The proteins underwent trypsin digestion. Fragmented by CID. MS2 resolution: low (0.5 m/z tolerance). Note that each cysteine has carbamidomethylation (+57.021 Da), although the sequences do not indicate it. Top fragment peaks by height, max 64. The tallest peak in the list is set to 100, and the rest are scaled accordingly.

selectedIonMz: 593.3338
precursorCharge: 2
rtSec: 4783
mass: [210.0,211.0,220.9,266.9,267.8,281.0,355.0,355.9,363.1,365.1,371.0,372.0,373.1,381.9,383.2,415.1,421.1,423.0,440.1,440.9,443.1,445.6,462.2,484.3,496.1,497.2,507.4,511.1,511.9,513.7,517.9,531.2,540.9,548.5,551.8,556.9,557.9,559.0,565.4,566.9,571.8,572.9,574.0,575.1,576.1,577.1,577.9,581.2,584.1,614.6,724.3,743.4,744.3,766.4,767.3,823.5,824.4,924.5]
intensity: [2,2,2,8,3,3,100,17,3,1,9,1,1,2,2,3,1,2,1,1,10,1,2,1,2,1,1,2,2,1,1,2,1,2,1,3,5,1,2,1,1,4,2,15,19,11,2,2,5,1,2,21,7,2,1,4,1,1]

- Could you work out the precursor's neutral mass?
  1184.653 Da, where the mass equals 2 times (m/z − 1.00728).

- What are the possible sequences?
  (pyro)-QIAFPLAVTSR
Estimated confidence: firm
Other possibilities: none

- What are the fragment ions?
  363.1 is y3+ | 266.9 is y5++ | 743.4 is y7+ | 443.1 is b4+ | 724.3 is b7+ | 823.5 is b8+ | 415.1 is a4+ | 744.3 is y7+ 13C | 824.4 is b8+ 13C

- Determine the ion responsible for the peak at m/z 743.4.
  m/z 743.4 is due to y7+, that is, the last 7 residues (PLAVTSR), charge 1+.

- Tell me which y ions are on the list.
  y3, y5 and y7.

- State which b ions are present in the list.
  b4, b7 and b8.